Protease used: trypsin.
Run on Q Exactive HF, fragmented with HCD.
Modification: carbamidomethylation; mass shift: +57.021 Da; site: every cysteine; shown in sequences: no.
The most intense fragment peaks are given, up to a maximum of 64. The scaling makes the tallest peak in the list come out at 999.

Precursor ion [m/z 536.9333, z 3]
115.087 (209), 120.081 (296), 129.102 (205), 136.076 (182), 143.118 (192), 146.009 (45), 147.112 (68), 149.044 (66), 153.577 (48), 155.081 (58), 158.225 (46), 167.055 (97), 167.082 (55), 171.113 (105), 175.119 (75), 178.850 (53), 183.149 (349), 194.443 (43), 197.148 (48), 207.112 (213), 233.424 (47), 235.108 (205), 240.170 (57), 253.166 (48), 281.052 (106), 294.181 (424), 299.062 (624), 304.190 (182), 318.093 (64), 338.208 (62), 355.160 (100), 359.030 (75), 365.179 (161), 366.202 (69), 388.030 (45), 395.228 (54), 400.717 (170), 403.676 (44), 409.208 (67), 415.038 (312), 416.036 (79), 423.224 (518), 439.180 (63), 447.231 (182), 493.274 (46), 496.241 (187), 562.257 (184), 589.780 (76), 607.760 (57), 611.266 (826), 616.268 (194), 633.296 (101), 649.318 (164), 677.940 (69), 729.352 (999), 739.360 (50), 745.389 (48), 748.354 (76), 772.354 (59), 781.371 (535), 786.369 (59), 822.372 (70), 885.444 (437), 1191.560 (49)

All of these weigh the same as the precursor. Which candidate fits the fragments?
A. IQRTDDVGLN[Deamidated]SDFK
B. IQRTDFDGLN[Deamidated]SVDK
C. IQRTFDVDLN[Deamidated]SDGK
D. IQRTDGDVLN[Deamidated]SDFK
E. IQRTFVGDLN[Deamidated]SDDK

IQRTDDVGLN[Deamidated]SDFK, choice A. Matched b and y ions by option: 10 for A, 2 for B, 2 for C, 8 for D and 2 for E.

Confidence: confident, 99%
Explained peaks: Imm-F at 120.081, y1-H2O at 129.102, y1 at 147.112, y2 at 294.181, int N[Deamidated]SD at 318.093, b6²⁺ at 365.179, y3 at 409.208, y4 at 496.241, y5 at 611.266, b6 at 729.352, y13²⁺ at 748.354, y7 at 781.371, b8 at 885.444